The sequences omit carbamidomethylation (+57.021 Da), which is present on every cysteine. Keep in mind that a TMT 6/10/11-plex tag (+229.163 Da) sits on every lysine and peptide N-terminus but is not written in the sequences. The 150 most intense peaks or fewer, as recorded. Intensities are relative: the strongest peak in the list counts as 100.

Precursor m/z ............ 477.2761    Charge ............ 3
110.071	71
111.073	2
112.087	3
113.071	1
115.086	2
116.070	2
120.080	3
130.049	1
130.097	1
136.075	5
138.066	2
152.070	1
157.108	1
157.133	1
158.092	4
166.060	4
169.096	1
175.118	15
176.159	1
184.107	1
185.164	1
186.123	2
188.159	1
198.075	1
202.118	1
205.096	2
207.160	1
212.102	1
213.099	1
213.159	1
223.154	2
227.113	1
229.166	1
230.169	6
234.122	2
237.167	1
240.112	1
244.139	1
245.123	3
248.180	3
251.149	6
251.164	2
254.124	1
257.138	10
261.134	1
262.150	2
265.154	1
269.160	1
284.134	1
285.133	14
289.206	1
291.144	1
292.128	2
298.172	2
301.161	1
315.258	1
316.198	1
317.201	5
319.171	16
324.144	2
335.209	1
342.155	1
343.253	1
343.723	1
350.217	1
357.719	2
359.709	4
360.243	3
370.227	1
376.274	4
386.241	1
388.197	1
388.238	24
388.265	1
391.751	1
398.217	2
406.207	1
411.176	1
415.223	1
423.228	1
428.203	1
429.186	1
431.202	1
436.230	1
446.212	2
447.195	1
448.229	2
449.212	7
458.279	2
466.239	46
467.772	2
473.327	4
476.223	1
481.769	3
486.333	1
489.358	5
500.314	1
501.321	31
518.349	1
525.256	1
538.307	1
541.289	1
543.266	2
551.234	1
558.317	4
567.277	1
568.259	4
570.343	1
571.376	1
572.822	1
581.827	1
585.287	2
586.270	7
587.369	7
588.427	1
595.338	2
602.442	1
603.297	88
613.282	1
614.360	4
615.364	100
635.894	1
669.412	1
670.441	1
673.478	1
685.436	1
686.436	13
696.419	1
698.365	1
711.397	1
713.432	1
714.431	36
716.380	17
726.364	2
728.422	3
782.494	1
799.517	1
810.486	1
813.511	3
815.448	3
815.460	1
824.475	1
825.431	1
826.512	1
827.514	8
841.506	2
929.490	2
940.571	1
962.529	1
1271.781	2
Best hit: SALNVIHFGSR, 0.99
Mods: only the fixed ones
Calculated mass: 1428.8040 Da
Mass error: +1.7 ppm
Share of listed intensity explained: 82%
Backbone bonds with an ion: 10 of 10
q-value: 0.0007
Protein match: Alpha-N-acetylglucosaminidase (NEMVEDRAFT_v1g89359, A7RQ06)
Neutral mass: 1428.806 Da
Peaks accounted for:
175.118	y1
262.150	y2
319.171	y3
466.239	y4
603.297	y5
716.380	y6
815.448	y7
929.490	y8
317.201	b1
388.238	b2
501.321	b3
615.364	b4
714.431	b5
827.514	b6
157.108	y1-H2O
158.092	y1-NH3
244.139	y2-H2O
245.123	y2-NH3
301.161	y3-H2O
448.229	y4-H2O
449.212	y4-NH3
585.287	y5-H2O
586.270	y5-NH3
698.365	y6-H2O
370.227	b2-H2O
696.419	b5-H2O
810.486	b6-NH3
289.206	a1
360.243	a2
473.327	a3
587.369	a4
686.436	a5
799.517	a6
185.164	internal VI-CO
205.096	internal FG
213.159	internal VI
223.154	internal IH-CO
251.149	internal IH
257.138	internal HF-CO
285.133	internal HF
292.128	internal FGS
342.155	internal HFG
350.217	internal VIH
398.217	internal IHF
429.186	internal HFGS
110.071	H immonium
112.087	R-NH3 immonium
120.080	F immonium
230.169	intact tag
111.073	H immonium iso1

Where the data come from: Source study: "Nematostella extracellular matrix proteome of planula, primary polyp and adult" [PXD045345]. Taxonomy: Nematostella vectensis. Recorded for this sample: material: decellularized mesoglea (extracellular matrix). Proteolysis was carried out with trypsin. The mass spectrometer used for acquisition was Q Exactive.